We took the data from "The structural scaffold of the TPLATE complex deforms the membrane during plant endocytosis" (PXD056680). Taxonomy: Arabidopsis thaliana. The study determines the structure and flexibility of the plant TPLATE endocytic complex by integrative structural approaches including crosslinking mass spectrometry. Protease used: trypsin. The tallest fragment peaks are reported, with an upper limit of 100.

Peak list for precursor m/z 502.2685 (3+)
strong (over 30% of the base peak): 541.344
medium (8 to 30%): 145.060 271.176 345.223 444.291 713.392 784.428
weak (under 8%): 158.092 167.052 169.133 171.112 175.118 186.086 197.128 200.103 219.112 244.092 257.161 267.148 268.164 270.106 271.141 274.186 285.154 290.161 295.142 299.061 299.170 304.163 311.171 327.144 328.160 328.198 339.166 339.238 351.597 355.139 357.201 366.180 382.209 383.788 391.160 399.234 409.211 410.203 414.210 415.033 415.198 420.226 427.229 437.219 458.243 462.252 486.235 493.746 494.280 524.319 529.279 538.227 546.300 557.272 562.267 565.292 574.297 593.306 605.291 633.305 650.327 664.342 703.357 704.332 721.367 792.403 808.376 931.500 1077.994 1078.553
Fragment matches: 175.118 y1+ +R; 274.186 y2+ +V; 345.223 y3+ +A; 444.291 y4+ +V; 541.344 y5+ +P; 271.176 y5++; 713.392 y6+ +D(+57.02); 357.201 y6++; 784.428 y7+ +A; 931.500 y8+ +F; 271.141 b3+ +AAQ; 328.160 b4+ +G; 427.229 b5+ +V; 574.297 b6+ +F; 721.367 b7+ +F; 792.403 b8+ +A; 158.092 y1-NH3+; 257.161 y2-NH3+; 328.198 y3-NH3+; 524.319 y5-NH3+; 410.203 b5-NH3+; 557.272 b6-NH3+; 703.357 b7-H2O+; 704.332 b7-NH3+; 399.234 a5+; 546.300 a6+; 169.133 internal-PV-CO; 171.112 internal-VA; 186.086 internal-QG; 197.128 internal-PV; 200.103 internal-AQ; 219.112 internal-FA; 244.092 internal-AD(+57.02); 267.148 internal-FF-CO; 268.164 internal-PVA; 270.106 internal-D(+57.02)P; 285.154 internal-QGV; 295.142 internal-FF; 304.163 internal-GVF; 366.180 internal-FFA; 391.160 internal-FAD(+57.02); 538.227 internal-FFAD(+57.02)
Best match: AAQGVFFAD(+57.02)PVAVR [good]
Mods: carbamidomethylation on D9
Calculated mass: 1503.7834 Da
Share of listed intensity explained: 80%
Precursor neutral mass: 1503.784 Da
Stretches of unproven order: A1-Q3